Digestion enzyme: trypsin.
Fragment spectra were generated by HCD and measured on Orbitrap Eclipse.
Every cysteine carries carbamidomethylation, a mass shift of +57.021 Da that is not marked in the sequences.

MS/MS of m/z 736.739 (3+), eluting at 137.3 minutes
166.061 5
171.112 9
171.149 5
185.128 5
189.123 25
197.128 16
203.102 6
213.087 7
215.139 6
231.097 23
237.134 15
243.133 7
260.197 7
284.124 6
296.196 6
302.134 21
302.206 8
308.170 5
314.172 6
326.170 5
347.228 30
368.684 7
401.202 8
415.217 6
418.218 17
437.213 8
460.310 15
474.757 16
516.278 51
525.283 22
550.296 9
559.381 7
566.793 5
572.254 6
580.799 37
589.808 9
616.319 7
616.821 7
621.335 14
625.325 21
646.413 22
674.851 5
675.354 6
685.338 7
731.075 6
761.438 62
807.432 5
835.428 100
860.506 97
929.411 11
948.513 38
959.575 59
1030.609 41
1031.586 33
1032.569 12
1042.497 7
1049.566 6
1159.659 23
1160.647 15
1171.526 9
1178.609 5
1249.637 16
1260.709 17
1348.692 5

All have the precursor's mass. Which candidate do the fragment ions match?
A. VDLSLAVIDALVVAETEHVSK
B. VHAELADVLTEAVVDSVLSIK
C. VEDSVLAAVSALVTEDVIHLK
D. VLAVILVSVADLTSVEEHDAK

Choice B, VHAELADVLTEAVVDSVLSIK. Matched ions (b and y): 1 for A, 29 for B, 1 for C and 0 for D.

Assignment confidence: 0.99
Peak identities: 171.11 AV internal, 197.13 LT-18 internal, 203.10 TE-28 internal, 213.09 TE-18 internal, 215.14 LT internal, 231.10 TE internal, 237.13 b2, 243.13 EL internal, 260.20 y2, 284.12 TEA-18 internal, 302.13 TEA internal, 308.17 b3, 347.23 y3, 368.68 b7^2, 401.20 TEAV internal, 415.22 LTEA internal, 418.22 b8^2, 437.21 b4, 460.31 y4, 474.76 b9^2, 516.28 b10-18^2, 525.28 b10^2, 550.30 b5, 559.38 y5, 580.80 b11-18^2, 589.81 b11^2, 616.32 b12-18^2, 616.82 b12-18^2 M+1, 621.34 b6, 625.33 b12^2, 646.41 y6, 674.85 b13^2, 675.35 b13^2 M+1, 761.44 y7, 807.43 a8, 835.43 b8, 860.51 y8, 948.51 b9, 959.58 y9, 1030.61 y10, 1049.57 b10, 1159.66 y11, 1178.61 b11, 1249.64 b12, 1260.71 y12, 1348.69 b13
Probably mixed in: ALEEELEDLELGL [z=2] - 185.13 b2, 189.12 y2, 302.21 y3, 314.17 b3, 572.25 b5, 685.34 b6, 929.41 b8, 1042.50 b9, 1171.53 b10